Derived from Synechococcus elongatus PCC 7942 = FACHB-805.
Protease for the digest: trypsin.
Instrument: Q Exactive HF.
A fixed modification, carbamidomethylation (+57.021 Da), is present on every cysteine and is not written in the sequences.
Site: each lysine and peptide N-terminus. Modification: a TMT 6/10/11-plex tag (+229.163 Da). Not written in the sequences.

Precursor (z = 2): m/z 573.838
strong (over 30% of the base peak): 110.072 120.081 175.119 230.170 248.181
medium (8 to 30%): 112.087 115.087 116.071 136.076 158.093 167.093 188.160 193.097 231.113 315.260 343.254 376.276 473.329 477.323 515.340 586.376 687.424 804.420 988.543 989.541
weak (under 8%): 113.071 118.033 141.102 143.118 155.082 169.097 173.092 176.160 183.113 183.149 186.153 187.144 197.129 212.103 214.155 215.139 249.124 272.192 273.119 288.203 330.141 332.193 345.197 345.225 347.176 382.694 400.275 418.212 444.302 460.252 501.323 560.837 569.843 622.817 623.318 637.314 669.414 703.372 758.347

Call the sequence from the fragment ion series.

The precursor ion (m/z 573.838, charge 2+) has a neutral mass of 1145.661 Da.

y ions read from the C-terminal end; the starting point is water plus a proton (19.018):
y1 175.119: +156.101 = R
y ion 460.252: +285.133 = a gap consistent with E + R, or V + W
y ion 703.372: +243.120 = a gap consistent with G + W, or R + S
y ion 804.420: +101.048 = T
From the final y ion to the whole peptide (MH+): 342.25 = L/I with the terminal +229.16

b ladder, read from the N-terminal end, beginning with a proton (1.007):
b1 343.254: +342.247 = L/I with the terminal +229.16
b2 444.302: +101.048 = T
b3 515.340: +71.038 = A
b4 586.376: +71.036 = A
b5 687.424: +101.048 = T

These steps get as far as LTAAT[285.133 Da]R, leaving the gaps open. L is written for L/I.

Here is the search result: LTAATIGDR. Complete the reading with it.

285.133: IGD, 285.132 by calculation
Peptide mass: 1145.661 Da (calculated).

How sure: high, 99%
Fragment annotation: 112.087 (imm R-NH3), 158.093 (y1-NH3), 175.119 (y1), 230.170 (cleaved tag), 273.119 (y2-NH3), 315.260 (a1), 330.141 (y3-NH3), 343.254 (b1), 444.302 (b2), 460.252 (y4), 515.340 (b3), 586.376 (b4), 669.414 (b5-H2O), 687.424 (b5), 703.372 (y7), 804.420 (y8)